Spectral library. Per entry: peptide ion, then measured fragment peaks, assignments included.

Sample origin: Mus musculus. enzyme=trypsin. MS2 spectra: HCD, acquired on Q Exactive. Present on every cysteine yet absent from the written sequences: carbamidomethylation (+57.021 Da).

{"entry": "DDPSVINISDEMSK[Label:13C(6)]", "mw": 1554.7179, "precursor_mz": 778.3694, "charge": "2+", "m_z": [110.07, 113.10, 116.07, 126.05, 129.10, 130.09, 136.08, 147.11, 157.10, 167.08, 175.12, 185.09, 186.12, 214.12, 226.12, 240.16, 244.13, 266.15, 284.16, 285.15, 291.38, 309.60, 343.16, 371.20, 397.13, 401.71, 485.37, 492.77, 496.20, 499.26, 511.28, 514.22, 566.30, 622.28, 661.35, 662.40, 663.34, 702.31, 711.75, 732.28, 737.31, 768.87, 815.39, 825.36, 893.49, 914.47, 929.43, 930.44, 984.54, 1042.51, 1083.53, 1214.58, 1226.21, 1228.61, 1311.61], "abundance": [61, 46, 69, 84, 508, 60, 74, 105, 65, 261, 276, 277, 343, 129, 282, 92, 67, 274, 140, 70, 72, 65, 103, 95, 442, 72, 75, 83, 300, 91, 120, 77, 96, 91, 135, 91, 379, 500, 135, 91, 106, 136, 115, 94, 105, 91, 530, 117, 86, 1000, 95, 163, 91, 148, 308], "annotation": ["", "", "", "", "", "", "", "", "", "", "", "", "", "", "", "y2", "", "int PSV-H2O", "int PSV", "", "", "", "", "y3", "b4-H2O", "", "", "", "b5-H2O", "", "int PSVIN", "b5", "", "", "", "", "y12^2", "y6", "", "", "", "", "y7", "", "", "", "y8", "", "", "y9", "", "", "", "y11", ""]}
Confidence: near certain

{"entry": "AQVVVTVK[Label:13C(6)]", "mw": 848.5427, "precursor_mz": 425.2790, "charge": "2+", "m_z": [62.41, 69.07, 70.07, 72.08, 74.06, 84.04, 84.08, 86.10, 87.06, 88.04, 89.07, 89.10, 102.05, 104.05, 111.12, 129.10, 135.12, 136.08, 136.11, 153.13, 166.05, 171.15, 172.11, 173.13, 175.12, 183.08, 185.16, 187.14, 197.13, 199.14, 200.10, 201.12, 216.10, 219.08, 237.09, 252.20, 264.99, 279.05, 282.18, 297.06, 299.17, 300.19, 353.25, 360.85, 374.83, 376.21, 380.75, 381.25, 389.83, 390.17, 391.17, 399.26, 407.82, 408.25, 413.50, 418.84, 420.18, 452.32, 514.24, 551.39, 633.36, 650.45, 718.37, 761.49], "abundance": [192, 200, 344, 605, 172, 209, 204, 996, 180, 240, 718, 86, 70, 220, 288, 197, 73, 63, 67, 310, 67, 70, 71, 263, 356, 528, 86, 63, 73, 104, 913, 245, 79, 174, 235, 82, 85, 193, 101, 1000, 86, 78, 290, 291, 92, 246, 221, 292, 82, 68, 193, 76, 358, 70, 87, 317, 245, 254, 81, 234, 90, 588, 71, 76], "annotation": ["", "", "", "immonium V", "immonium T", "immonium Q-NH3", "", "", "", "", "", "", "", "", "", "", "y1-H2O", "", "y1-NH3", "y1", "", "", "a2", "", "", "b2-NH3", "", "", "", "", "b2", "", "", "", "", "y2", "", "", "int VVT-H2O", "", "b3", "int VVT", "y3", "", "", "", "y7-H2O^2", "", "", "", "", "int VVVT", "", "", "", "", "", "y4", "", "y5", "", "y6", "", "y7-NH3"]}
Confidence: near certain

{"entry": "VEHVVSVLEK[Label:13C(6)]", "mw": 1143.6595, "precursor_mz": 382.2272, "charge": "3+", "m_z": [84.04, 84.08, 86.10, 89.10, 102.06, 110.07, 120.08, 129.10, 135.12, 136.11, 143.12, 143.13, 147.11, 153.13, 159.11, 169.13, 171.11, 173.13, 175.12, 187.11, 199.18, 201.12, 221.10, 233.16, 246.15, 249.10, 253.09, 261.16, 264.17, 267.11, 268.66, 269.11, 282.17, 285.89, 288.20, 303.90, 316.15, 332.19, 335.86, 336.86, 345.23, 348.17, 351.67, 352.19, 352.69, 354.87, 363.86, 364.18, 366.18, 395.26, 400.86, 400.91, 444.29, 445.28, 465.24, 494.24, 494.32, 515.33, 519.29, 581.36, 592.34, 633.33, 650.36, 779.48], "abundance": [155, 193, 1000, 67, 52, 734, 529, 183, 138, 54, 879, 51, 144, 174, 66, 115, 196, 57, 204, 44, 67, 45, 43, 174, 44, 106, 53, 248, 130, 131, 127, 64, 48, 53, 63, 151, 110, 234, 110, 176, 49, 50, 48, 133, 46, 308, 178, 316, 317, 139, 59, 52, 154, 174, 68, 192, 45, 199, 45, 144, 318, 64, 49, 57], "annotation": ["immonium E-H2O", "", "immonium L/I", "", "immonium E", "immonium H", "", "", "y1-H2O", "y1-NH3", "", "", "", "y1", "", "", "", "", "", "", "", "a2", "", "", "", "", "", "", "y2-H2O", "", "", "", "y2", "", "", "", "", "", "", "", "", "b3-H2O", "", "", "", "", "", "", "b3", "y3", "", "", "", "", "b4", "", "y4", "", "", "y5", "", "b6-H2O", "", "y7"]}
Confidence: near certain

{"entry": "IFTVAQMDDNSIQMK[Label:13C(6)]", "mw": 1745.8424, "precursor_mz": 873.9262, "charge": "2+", "m_z": [129.10, 138.05, 141.21, 146.37, 153.13, 153.16, 173.13, 175.12, 200.10, 201.12, 203.12, 228.13, 231.11, 233.16, 244.16, 249.12, 261.16, 272.16, 284.17, 314.20, 318.18, 330.18, 344.20, 362.21, 385.02, 394.22, 395.20, 412.23, 415.27, 419.23, 443.26, 454.80, 525.31, 554.38, 612.35, 656.20, 719.86, 726.39, 734.32, 830.89, 841.41, 841.88, 842.40, 852.88, 956.44, 957.43, 1087.49, 1088.48, 1163.06, 1198.51, 1215.53, 1269.54, 1286.58, 1288.56, 1385.64, 1386.63, 1469.69, 1486.69, 1487.69, 1653.94], "abundance": [59, 72, 54, 62, 124, 57, 381, 59, 129, 338, 103, 70, 124, 802, 76, 91, 986, 105, 331, 70, 77, 154, 1000, 683, 65, 271, 373, 317, 272, 330, 253, 85, 131, 77, 98, 80, 147, 137, 74, 324, 293, 404, 274, 297, 556, 144, 797, 419, 78, 371, 374, 96, 817, 109, 242, 95, 82, 141, 247, 81], "annotation": ["", "", "", "", "y1", "", "int TV-CO", "", "int AQ", "int TV", "", "", "int FT-H2O", "a2", "", "int FT", "b2", "int TVA", "y2", "", "", "", "b3-H2O", "b3", "", "y3-H2O", "y3-NH3", "y3", "", "int FTVA", "b4-H2O", "", "y4", "", "y5", "", "", "y6", "", "", "y7", "", "", "", "y8", "", "y9", "", "", "y10-NH3", "y10", "y11-NH3", "y11", "", "y12", "", "y13-NH3", "y13", "y13 M+1", ""]}
Confidence: near certain